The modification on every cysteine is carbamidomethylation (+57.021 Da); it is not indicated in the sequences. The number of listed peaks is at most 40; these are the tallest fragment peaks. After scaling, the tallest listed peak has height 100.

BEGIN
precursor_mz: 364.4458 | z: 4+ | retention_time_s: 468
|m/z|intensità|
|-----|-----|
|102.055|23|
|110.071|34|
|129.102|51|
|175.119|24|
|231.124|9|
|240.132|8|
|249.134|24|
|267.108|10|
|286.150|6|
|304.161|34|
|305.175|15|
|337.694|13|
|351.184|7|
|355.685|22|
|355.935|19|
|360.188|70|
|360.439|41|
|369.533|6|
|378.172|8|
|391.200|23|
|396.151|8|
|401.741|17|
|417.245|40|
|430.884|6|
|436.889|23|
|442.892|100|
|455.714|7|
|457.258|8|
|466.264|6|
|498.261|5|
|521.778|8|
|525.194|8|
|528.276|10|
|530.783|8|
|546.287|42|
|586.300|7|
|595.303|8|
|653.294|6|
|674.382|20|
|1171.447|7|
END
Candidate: KHEEEKKELER
Estimated probability: 99%
Competing matches: n/a
Elemental formula: C61H103N19O22
Monoisotopic mass: 1453.7525 Da
Explained intensity: 73%
Protein match: CAP-Gly domain-containing linker protein 1 (CLIP1, P30622)
Protein positions: 996-1006
Protein's organism: Homo sapiens
Neutral mass: 1453.754 Da
Order taken from the database: none
Ion assignments:
ion	m/z
imm E	102.06
imm H	110.07
y1	175.12
b2-NH3	249.13
internal HE	267.11
y2-H2O	286.15
y2	304.16
y5 2+	337.69
p-NH3 4+	360.19
p-NH3 4+ iso1	360.44
internal HEE	396.15
y6 2+	401.74
y3	417.25
y10 3+	442.89
y7-H2O 2+	457.26
y7 2+	466.26
y8-H2O 2+	521.78
internal HEEE	525.19
y4-H2O	528.28
y8 2+	530.78
y4	546.29
y9-H2O 2+	586.30
y9 2+	595.30
b5	653.29
y5	674.38

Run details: The sample is from Homo sapiens. Enzyme used for proteolysis: trypsin. Note that fragmentation was by HCD.